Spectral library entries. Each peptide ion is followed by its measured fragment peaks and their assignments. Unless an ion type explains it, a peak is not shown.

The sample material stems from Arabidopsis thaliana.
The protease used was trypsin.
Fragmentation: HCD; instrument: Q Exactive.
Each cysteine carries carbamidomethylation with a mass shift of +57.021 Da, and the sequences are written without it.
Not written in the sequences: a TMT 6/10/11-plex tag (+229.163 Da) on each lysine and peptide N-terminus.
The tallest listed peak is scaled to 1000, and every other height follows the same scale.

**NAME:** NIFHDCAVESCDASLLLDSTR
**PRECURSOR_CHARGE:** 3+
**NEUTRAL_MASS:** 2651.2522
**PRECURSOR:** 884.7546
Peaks
110.071 (561) [imm(H)] 120.081 (123) [imm(F)] 133.043 (82) [imm(C(cam))] 158.091 (66) [y1-NH3] 175.118 (209) [y1] 230.169 (262) [whole tag]
253.092 (106) [int HD] 344.212 (96) [b1] 347.100 (105) [int DCA] 363.197 (546) [y3] 371.213 (275) [b4²⁺] 428.727 (905) [b5²⁺]
429.302 (116) [a2] 457.295 (257) [b2] 478.222 (128) [y4] 508.743 (1000) [b6²⁺] 544.261 (483) [b7²⁺] 544.760 (552) [b7²⁺ M+1]
591.305 (172) [y5] 593.796 (188) [b8²⁺] 594.293 (211) [b8²⁺ M+1] 604.363 (767) [b3] 658.322 (125) [b9²⁺] 704.394 (159) [y6]
713.429 (59) [a4] 741.420 (178) [b4] 856.447 (224) [b5] 904.505 (236) [y8] 975.545 (241) [y9] 976.540 (261) [y9 M+1]
1090.572 (191) [y10] 1250.601 (131) [y11] 1337.626 (142) [y12] 1466.680 (141) [y13] 1467.687 (197) [y13 M+1]
Est. probability: 99%